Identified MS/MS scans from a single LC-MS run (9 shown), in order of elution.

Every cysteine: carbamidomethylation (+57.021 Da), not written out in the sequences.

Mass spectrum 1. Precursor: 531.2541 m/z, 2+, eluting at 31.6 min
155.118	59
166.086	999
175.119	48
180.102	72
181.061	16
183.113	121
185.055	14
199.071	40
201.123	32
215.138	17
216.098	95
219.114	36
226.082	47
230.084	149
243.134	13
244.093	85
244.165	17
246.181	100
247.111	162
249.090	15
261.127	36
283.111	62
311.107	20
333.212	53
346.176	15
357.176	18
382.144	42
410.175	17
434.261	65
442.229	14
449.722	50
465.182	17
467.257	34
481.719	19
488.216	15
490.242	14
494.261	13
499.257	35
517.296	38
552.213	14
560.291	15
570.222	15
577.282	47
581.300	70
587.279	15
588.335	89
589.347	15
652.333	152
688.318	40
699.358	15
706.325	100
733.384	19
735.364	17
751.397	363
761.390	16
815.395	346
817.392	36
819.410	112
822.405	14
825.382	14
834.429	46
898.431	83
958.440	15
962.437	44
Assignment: VM[Oxidation]YAM[Oxidation]TSVK
Conf.: 99%
Formula: C45H76N10O15S2
Monoisotopic mass: 1060.4933 Da
Precursor mass error: +0.3 ppm
Order not fixed by the main ion series: V8-K9
Peak assignments: 246.181 y2; 333.212 y3; 434.261 y4; 581.300 y5; 652.333 y6; 815.395 y7; 962.437 y8; 481.719 y8++; 247.111 b2; 410.175 b3; 517.296 y5-CH4SO; 588.335 y6-CH4SO; 751.397 y7-CH4SO; 898.431 y8-CH4SO; 449.722 y8-CH4SO++; 183.113 b2-CH4SO; 346.176 b3-CH4SO; 219.114 a2; 499.257 p-CH4SO++; 382.144 internal-M[Oxidation]YA

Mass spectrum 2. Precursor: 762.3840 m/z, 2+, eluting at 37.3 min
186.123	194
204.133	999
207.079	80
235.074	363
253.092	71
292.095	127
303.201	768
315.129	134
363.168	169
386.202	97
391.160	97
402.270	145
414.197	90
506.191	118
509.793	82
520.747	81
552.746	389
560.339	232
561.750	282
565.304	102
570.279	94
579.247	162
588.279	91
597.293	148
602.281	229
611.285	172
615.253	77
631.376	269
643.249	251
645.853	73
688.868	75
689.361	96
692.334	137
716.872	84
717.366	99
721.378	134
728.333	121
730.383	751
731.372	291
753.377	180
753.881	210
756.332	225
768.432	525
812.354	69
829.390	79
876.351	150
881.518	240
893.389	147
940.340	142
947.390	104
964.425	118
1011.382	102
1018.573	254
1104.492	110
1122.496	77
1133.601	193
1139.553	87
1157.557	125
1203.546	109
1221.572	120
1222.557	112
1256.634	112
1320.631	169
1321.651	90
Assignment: M[Oxidation]SGVDHIHAGTVVGK
Conf.: 99%
Formula: C64H106N20O21S
Monoisotopic mass: 1522.7562 Da
Precursor mass error: -1.8 ppm
Order not fixed by the main ion series: G10-T11, G14-K15
Peak assignments: 204.133 y2; 303.201 y3; 402.270 y4; 560.339 y6; 631.376 y7; 768.432 y8; 881.518 y9; 1018.573 y10; 509.793 y10++; 1133.601 y11; 688.868 y14++; 235.074 b2; 292.095 b3; 391.160 b4; 506.191 b5; 643.249 b6; 756.332 b7; 893.389 b8; 964.425 b9; 1122.496 b11; 561.750 b11++; 1221.572 b12; 611.285 b12++; 1320.631 b13; 186.123 y2-H2O; 579.247 b6-CH4SO; 692.334 b7-CH4SO; 829.390 b8-CH4SO; 1104.492 b11-H2O; 552.746 b11-H2O++; 1203.546 b12-H2O; 602.281 b12-H2O++; 1256.634 b13-CH4SO; 207.079 a2; 363.168 a4; 615.253 a6; 728.333 a7; 730.383 p-CH4SO++; 753.377 p-H2O++; 253.092 internal-DH; 753.881 p-H2O++ iso1

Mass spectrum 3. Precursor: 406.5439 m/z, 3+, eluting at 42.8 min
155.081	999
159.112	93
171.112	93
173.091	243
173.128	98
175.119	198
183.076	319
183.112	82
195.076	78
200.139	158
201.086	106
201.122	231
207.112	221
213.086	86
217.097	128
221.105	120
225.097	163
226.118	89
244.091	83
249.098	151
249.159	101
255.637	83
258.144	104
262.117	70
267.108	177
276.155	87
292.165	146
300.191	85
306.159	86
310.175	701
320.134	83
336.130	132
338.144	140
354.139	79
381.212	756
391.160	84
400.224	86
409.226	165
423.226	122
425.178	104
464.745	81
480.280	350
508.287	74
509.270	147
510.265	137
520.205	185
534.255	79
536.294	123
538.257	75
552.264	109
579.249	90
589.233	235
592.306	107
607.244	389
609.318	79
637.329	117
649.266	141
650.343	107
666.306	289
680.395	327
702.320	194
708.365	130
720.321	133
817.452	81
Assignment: EAAEHSLVAYK
Conf.: 99%
Formula: C54H84N14O18
Monoisotopic mass: 1216.6088 Da
Precursor mass error: +0.9 ppm
Order not fixed by the main ion series: E1-A2, A3-E4, S6-L7, Y10-K11
Peak assignments: 310.175 y2; 381.212 y3; 480.280 y4; 680.395 y6; 817.452 y7; 409.226 y7++; 509.270 y9++; 201.086 b2; 292.165 y2-H2O; 400.224 y7-H2O++; 464.745 y8-H2O++; 183.076 b2-H2O; 607.244 b6-H2O; 173.091 a2; 300.191 internal-SLV; 320.134 internal-AEH-H2O; 336.130 internal-EHS-H2O; 338.144 internal-AEH; 354.139 internal-EHS; 425.178 internal-AEHS

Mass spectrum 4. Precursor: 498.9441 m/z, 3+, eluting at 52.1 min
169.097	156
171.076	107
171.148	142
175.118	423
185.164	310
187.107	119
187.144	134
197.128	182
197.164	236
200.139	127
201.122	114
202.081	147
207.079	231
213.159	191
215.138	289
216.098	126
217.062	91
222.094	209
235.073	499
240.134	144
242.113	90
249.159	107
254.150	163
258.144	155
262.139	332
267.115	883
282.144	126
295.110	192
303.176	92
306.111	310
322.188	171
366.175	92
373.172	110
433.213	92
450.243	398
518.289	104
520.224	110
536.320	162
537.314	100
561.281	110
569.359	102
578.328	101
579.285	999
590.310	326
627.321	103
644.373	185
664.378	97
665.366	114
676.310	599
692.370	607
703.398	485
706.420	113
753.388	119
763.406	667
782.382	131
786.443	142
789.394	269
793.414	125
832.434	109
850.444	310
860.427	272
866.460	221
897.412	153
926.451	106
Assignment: KIVVEHLGVEEDK
Conf.: 90%
Formula: C66H111N17O22
Monoisotopic mass: 1493.8090 Da
Precursor mass error: +1.0 ppm
Order not fixed by the main ion series: K1-I2, V3-E5, G8-V9, D12-K13
Peak assignments: 262.139 y2; 520.224 y4; 676.310 y6; 789.394 y7; 926.451 y8; 627.321 y11++; 569.359 b5; 706.420 b6; 373.172 y3-H2O

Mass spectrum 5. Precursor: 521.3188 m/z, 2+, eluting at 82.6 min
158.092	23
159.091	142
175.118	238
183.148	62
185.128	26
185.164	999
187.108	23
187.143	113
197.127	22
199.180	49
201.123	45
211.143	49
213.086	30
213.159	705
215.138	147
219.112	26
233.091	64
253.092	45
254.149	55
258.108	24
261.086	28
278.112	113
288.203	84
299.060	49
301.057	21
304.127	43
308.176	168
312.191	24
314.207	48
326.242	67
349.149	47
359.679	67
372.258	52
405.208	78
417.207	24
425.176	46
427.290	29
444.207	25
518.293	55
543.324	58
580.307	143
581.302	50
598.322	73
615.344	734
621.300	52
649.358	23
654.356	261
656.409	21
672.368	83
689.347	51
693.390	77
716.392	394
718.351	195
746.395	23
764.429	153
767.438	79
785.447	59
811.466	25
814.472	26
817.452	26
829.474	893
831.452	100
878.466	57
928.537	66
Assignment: LVITPLTER
Conf.: 99%
Formula: C47H84N12O14
Monoisotopic mass: 1040.6230 Da
Precursor mass error: +0.0 ppm
Order not fixed by the main ion series: T7-E8
Peak assignments: 175.118 y1; 405.208 y3; 518.293 y4; 615.344 y5; 308.176 y5++; 716.392 y6; 829.474 y7; 928.537 y8; 213.159 b2; 326.242 b3; 427.290 b4; 158.092 y1-NH3; 598.322 y5-NH3; 811.466 y7-H2O; 185.164 a2; 183.148 internal-PL-CO; 187.143 internal-IT-CO; 197.127 internal-IT-H2O; 211.143 internal-PL; 215.138 internal-IT; 312.191 internal-ITP; 314.207 internal-VIT

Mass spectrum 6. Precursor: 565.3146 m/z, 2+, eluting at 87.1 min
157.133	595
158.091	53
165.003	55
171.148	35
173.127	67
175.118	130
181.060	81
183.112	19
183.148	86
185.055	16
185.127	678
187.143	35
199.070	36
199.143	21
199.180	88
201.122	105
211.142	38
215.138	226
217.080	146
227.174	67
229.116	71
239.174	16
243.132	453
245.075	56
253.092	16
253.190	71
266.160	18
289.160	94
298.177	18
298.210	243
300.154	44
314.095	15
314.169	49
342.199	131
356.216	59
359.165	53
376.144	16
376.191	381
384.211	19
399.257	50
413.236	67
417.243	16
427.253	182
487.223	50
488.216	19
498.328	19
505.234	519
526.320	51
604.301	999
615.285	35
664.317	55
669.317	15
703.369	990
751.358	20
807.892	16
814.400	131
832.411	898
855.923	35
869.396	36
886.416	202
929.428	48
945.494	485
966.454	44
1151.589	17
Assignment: ALLEVVESGGR
Conf.: 99%
Formula: C48H84N14O17
Monoisotopic mass: 1128.6139 Da
Precursor mass error: +0.7 ppm
Order not fixed by the main ion series: A1-L2
Peak assignments: 175.118 y1; 289.160 y3; 376.191 y4; 505.234 y5; 604.301 y6; 703.369 y7; 832.411 y8; 945.494 y9; 185.127 b2; 298.210 b3; 427.253 b4; 526.320 b5; 158.091 y1-NH3; 359.165 y4-NH3; 487.223 y5-H2O; 814.400 y8-H2O; 157.133 a2; 399.257 a4; 498.328 a5; 171.148 internal-VV-CO; 199.070 internal-ES-H2O; 199.143 internal-VV; 199.180 internal-LL-CO; 201.122 internal-EV-CO; 215.138 internal-LE-CO; 217.080 internal-ES; 227.174 internal-LL; 229.116 internal-EV; 243.132 internal-LE; 342.199 internal-LEV; 356.216 internal-LLE

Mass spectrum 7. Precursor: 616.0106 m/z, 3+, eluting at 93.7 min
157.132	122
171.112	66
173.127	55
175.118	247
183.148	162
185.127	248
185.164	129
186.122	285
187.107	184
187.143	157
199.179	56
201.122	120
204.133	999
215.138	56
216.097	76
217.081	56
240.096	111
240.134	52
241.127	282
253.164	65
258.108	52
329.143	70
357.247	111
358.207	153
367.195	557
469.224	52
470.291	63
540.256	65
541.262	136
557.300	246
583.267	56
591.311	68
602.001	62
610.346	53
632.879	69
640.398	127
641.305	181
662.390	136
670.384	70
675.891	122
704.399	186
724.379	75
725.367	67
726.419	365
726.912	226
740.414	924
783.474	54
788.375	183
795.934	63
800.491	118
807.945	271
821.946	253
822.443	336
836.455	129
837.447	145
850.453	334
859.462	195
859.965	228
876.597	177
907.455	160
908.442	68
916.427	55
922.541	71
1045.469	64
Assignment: TRLGELLRPLNSEYGK
Conf.: 99%
Formula: C81H136N24O25
Monoisotopic mass: 1845.0108 Da
Precursor mass error: -0.5 ppm
Order not fixed by the main ion series: T1-L3, G4-E5, P9-N11
Peak assignments: 204.133 y2; 367.195 y3; 583.267 y5; 907.455 y8; 186.122 b3++; 557.300 b5; 670.384 b6; 783.474 b7; 470.291 b8++; 675.891 b12++; 740.414 b13++; 821.946 b14++; 850.453 b15++; 187.107 y2-NH3; 241.127 b2-NH3; 922.541 b8-NH3; 171.112 internal-LG; 217.081 internal-SE; 541.262 internal-PLNSE; 822.443 b14++ iso1

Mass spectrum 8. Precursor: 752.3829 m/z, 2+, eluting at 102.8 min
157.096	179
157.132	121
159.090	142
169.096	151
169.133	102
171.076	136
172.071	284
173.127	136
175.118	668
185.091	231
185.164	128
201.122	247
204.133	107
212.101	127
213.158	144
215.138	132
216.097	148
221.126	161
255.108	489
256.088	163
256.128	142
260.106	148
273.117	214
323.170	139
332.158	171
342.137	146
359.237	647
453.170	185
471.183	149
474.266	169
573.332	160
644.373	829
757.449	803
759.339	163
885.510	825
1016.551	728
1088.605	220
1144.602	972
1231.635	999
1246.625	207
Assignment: NGTSGAMQIAVDAIR
Conf.: 99%
Formula: C61H106N20O22S
Monoisotopic mass: 1502.7511 Da
Precursor mass error: +0.1 ppm
Order not fixed by the main ion series: N1-G2, G5-A6, A13-I14
Peak assignments: 175.118 y1; 359.237 y3; 474.266 y4; 573.332 y5; 644.373 y6; 757.449 y7; 885.510 y8; 1016.551 y9; 1144.602 y11; 1231.635 y12; 172.071 b2; 273.117 b3; 255.108 b3-H2O; 256.088 b3-NH3; 342.137 b4-H2O; 471.183 b6-NH3; 216.097 internal-SGA; 260.106 internal-MQ

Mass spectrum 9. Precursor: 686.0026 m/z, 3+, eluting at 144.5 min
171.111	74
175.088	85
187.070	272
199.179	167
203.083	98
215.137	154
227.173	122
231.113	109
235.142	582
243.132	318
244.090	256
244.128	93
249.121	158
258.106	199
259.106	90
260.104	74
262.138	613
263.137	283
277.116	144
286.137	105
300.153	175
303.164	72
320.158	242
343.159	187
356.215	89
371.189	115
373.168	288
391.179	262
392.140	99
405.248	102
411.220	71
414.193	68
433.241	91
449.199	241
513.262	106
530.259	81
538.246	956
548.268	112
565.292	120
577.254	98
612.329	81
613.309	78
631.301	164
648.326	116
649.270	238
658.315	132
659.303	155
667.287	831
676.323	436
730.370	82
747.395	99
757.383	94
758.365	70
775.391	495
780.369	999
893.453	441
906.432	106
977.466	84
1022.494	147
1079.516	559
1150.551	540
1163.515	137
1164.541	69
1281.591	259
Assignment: VYGLDQVMAGELLEFEDK
Conf.: 99%
Formula: C92H142N20O31S
Monoisotopic mass: 2054.9871 Da
Precursor mass error: -0.5 ppm
Order not fixed by the main ion series: V1-Y2, D17-K18
Peak assignments: 262.138 y2; 391.179 y3; 538.246 y4; 667.287 y5; 780.369 y6; 893.453 y7; 1022.494 y8; 1079.516 y9; 1150.551 y10; 1281.591 y11; 263.137 b2; 320.158 b3; 433.241 b4; 548.268 b5; 676.323 b6; 775.391 b7; 906.432 b8; 977.466 b9; 244.128 y2-H2O; 373.168 y3-H2O; 530.259 b5-H2O; 658.315 b6-H2O; 659.303 b6-NH3; 757.383 b7-H2O; 758.365 b7-NH3; 235.142 a2; 405.248 a4; 648.326 a6; 747.395 a7; 171.111 internal-GL; 175.088 internal-MA-CO; 187.070 internal-GE; 199.179 internal-LL-CO; 203.083 internal-MA; 215.137 internal-EL-CO; 227.173 internal-LL; 231.113 internal-VM; 243.132 internal-EL; 244.090 internal-DQ; 249.121 internal-EF-CO; 258.106 internal-AGE; 259.106 internal-EF-H2O; 260.104 internal-MAG; 277.116 internal-EF; 286.137 internal-GLD; 300.153 internal-GEL; 343.159 internal-DQV; 356.215 internal-ELL; 371.189 internal-AGEL; 392.140 internal-FED; 414.193 internal-GLDQ; 449.199 internal-YGLD

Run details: enzyme=trypsin. The instrument used was Q Exactive.